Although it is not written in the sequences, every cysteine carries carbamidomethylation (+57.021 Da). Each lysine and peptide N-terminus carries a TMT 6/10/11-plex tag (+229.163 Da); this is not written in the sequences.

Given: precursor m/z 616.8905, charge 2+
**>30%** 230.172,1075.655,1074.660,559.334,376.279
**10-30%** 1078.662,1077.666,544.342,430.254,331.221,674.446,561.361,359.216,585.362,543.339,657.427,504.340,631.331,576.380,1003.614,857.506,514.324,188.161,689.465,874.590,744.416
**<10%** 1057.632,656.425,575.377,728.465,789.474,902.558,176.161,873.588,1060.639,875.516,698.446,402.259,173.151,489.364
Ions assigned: 376.279 -> y1 +K | 489.364 -> y2 +L | 631.331 -> b4 | 744.416 -> b5 +L | 857.506 -> b6 +L | 230.172 -> cleaved tag
Possible peptides:
1. SAENLLK, 0.60
2. another sequence or form, 0.40
Neutral mass: 1231.766 Da

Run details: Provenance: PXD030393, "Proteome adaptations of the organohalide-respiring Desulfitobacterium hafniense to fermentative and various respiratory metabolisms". The analysed material came from Desulfitobacterium hafniense DCB-2. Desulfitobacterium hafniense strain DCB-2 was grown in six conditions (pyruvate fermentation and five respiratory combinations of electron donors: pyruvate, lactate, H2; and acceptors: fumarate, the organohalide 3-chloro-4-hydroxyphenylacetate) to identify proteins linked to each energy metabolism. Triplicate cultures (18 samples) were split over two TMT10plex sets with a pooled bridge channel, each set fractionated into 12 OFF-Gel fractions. Proteins were cut into peptides with trypsin. The mass spectrometer used was Orbitrap Fusion Lumos, with HCD as the fragmentation method.